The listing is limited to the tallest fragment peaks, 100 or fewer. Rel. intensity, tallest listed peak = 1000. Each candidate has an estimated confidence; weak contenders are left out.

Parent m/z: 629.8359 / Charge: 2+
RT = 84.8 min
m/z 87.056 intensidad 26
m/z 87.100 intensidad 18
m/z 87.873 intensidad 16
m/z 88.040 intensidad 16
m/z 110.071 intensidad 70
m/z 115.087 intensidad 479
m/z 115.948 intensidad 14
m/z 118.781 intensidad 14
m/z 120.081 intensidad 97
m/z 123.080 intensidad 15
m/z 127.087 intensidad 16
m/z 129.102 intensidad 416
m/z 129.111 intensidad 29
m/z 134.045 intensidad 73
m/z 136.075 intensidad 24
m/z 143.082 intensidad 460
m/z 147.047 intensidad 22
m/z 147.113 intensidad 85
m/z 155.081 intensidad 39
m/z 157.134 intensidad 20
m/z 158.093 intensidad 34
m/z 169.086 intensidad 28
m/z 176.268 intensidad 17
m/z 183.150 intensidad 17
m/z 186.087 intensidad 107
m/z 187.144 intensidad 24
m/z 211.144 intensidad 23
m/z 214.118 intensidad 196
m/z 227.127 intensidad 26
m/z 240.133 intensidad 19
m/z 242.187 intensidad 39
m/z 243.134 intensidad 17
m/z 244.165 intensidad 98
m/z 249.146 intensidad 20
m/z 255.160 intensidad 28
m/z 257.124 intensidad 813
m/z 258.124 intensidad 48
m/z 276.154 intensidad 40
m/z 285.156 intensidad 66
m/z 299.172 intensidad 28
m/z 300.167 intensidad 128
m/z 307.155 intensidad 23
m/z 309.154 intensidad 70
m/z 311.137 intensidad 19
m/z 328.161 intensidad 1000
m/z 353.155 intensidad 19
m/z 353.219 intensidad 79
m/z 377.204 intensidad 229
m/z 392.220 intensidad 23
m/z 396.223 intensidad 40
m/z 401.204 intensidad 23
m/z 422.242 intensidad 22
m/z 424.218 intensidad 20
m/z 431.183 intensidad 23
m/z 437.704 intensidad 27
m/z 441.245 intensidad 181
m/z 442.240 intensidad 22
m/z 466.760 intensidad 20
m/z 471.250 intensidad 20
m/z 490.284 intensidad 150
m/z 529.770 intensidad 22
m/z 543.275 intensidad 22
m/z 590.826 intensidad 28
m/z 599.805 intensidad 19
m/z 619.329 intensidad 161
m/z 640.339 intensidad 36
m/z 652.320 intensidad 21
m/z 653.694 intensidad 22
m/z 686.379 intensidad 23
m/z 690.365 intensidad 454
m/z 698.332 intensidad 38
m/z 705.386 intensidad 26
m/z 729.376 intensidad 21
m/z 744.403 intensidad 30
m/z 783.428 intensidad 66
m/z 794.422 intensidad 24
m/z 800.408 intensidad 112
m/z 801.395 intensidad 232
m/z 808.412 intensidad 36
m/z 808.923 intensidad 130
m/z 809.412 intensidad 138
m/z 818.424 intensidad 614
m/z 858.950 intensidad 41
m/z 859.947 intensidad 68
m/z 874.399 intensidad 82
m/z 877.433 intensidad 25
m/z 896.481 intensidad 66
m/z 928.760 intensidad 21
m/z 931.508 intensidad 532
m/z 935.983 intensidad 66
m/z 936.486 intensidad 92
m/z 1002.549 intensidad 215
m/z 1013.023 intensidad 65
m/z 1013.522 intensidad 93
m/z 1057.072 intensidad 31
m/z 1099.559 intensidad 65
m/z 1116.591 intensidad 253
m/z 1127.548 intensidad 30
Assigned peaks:
- 147.113: y1+ +K
- 276.154: y2+ +E
- 377.204: y3+ +T
- 490.284: y4+ +L
- 619.329: y5+ +E
- 690.365: y6+ +A
- 818.424: y7+ +Q
- 931.508: y8+ +L
- 1002.549: y9+ +A
- 1116.591: y10+ +N
- 143.082: b1+ +(carb)-V
- 257.124: b2+ +N
- 328.161: b3+ +A
- 441.245: b4+ +L
- 640.339: b6+ +QA
- 129.102: y1-H2O+
- 800.408: y7-H2O+
- 801.395: y7-NH3+
- 401.204: y7-NH3++
- 1099.559: y10-NH3+
- 311.137: b3-NH3+
- 424.218: b4-NH3+
- 115.087: a1+
- 300.167: a3+
- 158.093: int NA-CO
- 186.087: int NA
- 243.134: int EL
- 299.172: int NAL
- 87.056: N immonium
Call: (carb)-VNALQAELTEK (confident)
Modified residues: carbamylation on the N-terminus; Chemical formula: C53H91N15O20; Precursor error: +0.6 ppm; Explained intensity: 71%; Observed mass: 1257.657 Da; Order not shown by the fragments: none

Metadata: Organism: Homo sapiens. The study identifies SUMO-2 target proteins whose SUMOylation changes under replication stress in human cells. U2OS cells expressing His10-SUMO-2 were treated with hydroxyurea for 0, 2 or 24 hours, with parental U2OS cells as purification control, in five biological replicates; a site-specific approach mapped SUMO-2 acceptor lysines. Peptides were produced with trypsin as the protease. Fragmentation used: HCD.